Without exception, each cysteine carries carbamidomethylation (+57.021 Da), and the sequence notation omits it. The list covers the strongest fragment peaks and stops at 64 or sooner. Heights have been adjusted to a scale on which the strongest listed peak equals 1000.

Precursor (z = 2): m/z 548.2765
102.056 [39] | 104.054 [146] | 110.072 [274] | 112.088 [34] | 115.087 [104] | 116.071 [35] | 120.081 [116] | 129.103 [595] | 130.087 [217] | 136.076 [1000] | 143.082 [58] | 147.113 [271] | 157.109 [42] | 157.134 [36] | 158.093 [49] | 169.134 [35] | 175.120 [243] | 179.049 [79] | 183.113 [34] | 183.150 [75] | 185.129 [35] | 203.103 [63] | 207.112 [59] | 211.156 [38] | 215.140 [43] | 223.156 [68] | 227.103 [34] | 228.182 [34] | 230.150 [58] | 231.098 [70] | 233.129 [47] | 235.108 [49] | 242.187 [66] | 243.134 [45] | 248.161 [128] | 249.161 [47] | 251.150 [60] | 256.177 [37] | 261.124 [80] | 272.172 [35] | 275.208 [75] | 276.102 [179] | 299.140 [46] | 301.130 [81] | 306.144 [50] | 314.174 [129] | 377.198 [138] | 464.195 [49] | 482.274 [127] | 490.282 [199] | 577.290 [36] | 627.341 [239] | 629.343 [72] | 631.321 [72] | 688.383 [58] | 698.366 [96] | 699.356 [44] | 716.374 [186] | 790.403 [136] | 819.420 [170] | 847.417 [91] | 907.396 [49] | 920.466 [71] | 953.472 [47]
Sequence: AAYYHIAMR [99%]
Formula: C50H74N14O12S
Theoretical neutral mass: 1094.5331 Da
Share of listed intensity explained: 45%
Backbone bonds with an ion: 6 of 8
Protein: Leucine aminopeptidase 2 (ara-1, Q7S785)
Residues the ladder does not order: A7-M8
Labelled peaks:
104.054 → Imm-M
110.072 → Imm-H
112.088 → Imm-R-NH3
115.087 → a2
136.076 → Imm-Y
143.082 → b2
157.109 → y1-H2O
157.134 → int IA-CO
158.093 → y1-NH3
175.120 → y1
185.129 → int IA
207.112 → int AY-CO
223.156 → int HI-CO
235.108 → int AY
251.150 → int HI
301.130 → int YH
306.144 → b3
314.174 → y5^2
377.198 → y3
464.195 → int YYH
490.282 → y4
627.341 → y5
953.472 → y7

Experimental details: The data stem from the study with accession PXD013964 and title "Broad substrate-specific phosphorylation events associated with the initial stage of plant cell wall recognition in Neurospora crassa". The material is from Neurospora crassa. Protease used: trypsin. Measured on Q Exactive.